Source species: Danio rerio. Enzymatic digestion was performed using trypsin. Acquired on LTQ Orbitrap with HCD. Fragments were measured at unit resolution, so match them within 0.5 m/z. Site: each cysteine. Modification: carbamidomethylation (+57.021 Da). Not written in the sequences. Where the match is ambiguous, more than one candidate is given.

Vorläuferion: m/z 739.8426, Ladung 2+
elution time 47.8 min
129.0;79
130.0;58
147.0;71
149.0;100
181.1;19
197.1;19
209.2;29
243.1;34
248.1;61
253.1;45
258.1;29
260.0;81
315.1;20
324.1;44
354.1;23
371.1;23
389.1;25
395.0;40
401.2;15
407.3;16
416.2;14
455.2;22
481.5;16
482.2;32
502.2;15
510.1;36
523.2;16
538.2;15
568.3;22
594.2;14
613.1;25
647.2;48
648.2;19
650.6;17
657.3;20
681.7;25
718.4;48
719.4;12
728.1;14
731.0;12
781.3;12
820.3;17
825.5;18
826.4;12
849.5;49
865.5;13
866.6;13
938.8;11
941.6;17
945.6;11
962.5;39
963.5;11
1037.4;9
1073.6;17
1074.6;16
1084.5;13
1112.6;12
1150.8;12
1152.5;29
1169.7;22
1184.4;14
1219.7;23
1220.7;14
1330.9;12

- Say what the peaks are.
  y1-H2O: 129.0
y1: 147.0
b2-NH3: 243.1
y2: 248.1
b2: 260.0
b3-H2O: 371.1
b3: 389.1
y3: 395.0
y8²⁺: 482.2
y4: 510.1
b5-NH3: 613.1
y5: 647.2
y5 M+1: 648.2
y6: 718.4
y6 M+1: 719.4
precursor-H2O²⁺: 731.0
y7: 849.5
y8: 962.5
y8 M+1: 963.5
b9: 1084.5
y10: 1219.7
y10 M+1: 1220.7

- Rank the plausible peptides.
  MQEQLMAHDFTK
Confidence: 99%

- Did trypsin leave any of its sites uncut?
  No missed sites.

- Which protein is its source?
  EH domain-containing protein 2b (ehd2b, Q6P3J7), residues 357 to 368.

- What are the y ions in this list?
  y1, y2, y3, y4, y5, y6, y7, y8 and y10.